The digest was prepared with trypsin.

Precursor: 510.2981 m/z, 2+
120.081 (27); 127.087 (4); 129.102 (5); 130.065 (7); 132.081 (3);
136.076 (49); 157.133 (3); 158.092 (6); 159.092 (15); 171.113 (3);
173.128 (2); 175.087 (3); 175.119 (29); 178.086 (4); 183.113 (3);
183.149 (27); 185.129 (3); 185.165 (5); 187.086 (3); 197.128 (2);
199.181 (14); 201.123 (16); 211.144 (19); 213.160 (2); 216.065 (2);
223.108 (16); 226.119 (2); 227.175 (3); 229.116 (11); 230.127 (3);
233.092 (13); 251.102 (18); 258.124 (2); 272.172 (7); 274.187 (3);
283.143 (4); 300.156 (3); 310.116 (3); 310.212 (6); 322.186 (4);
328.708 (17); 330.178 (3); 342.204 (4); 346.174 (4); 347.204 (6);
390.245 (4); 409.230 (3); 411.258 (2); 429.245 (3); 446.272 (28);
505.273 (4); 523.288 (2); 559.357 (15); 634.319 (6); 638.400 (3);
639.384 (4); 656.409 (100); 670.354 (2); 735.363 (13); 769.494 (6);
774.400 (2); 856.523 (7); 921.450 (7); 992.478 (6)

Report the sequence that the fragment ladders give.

The precursor's neutral mass is 1018.582 Da, given m/z 510.2981 and charge 2+.

y fragments, read from the C-terminus, starting with one water and one proton (19.018):
y1 175.119: +156.101 = R
y3 347.204: +172.085 = tentatively A + T, order unknown
y4 446.272: +99.068 = V
y5 559.357: +113.085 = L/I
y6 656.409: +97.052 = P
y7 769.494: +113.085 = L/I
y8 856.523: +87.029 = S
Mass difference, last y ion to MH+: 163.07 = Y

These steps get as far as YSLPLV<gap 172.085>R, leaving the gaps open. L = Leu or Ile.

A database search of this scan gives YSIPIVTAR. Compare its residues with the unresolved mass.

172.085 Da is TA, whose residues add up to 172.085.
Whole peptide: calculated 1018.581 Da, measured 1018.582.

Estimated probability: 0.99
Marked peaks: {"Imm-Y": 136.076, "y1-NH3+": 158.092, "SI-CO internal": 173.128, "y1+": 175.119, "SI-H2O internal": 183.113, "IP-CO internal": 183.149, "IV-CO internal": 185.165, "SI internal": 201.123, "IP internal": 211.144, "IV internal": 213.160, "a2+": 223.108, "b2-H2O+": 233.092, "b2+": 251.102, "PIV internal": 310.212, "y6++": 328.708, "y3-NH3+": 330.178, "b3-H2O+": 346.174, "y3+": 347.204, "SIPI internal": 411.258, "y4-NH3+": 429.245, "y4+": 446.272, "y5+": 559.357, "y6-H2O+": 638.400, "y6-NH3+": 639.384, "y6+": 656.409, "y7+": 769.494, "y8+": 856.523}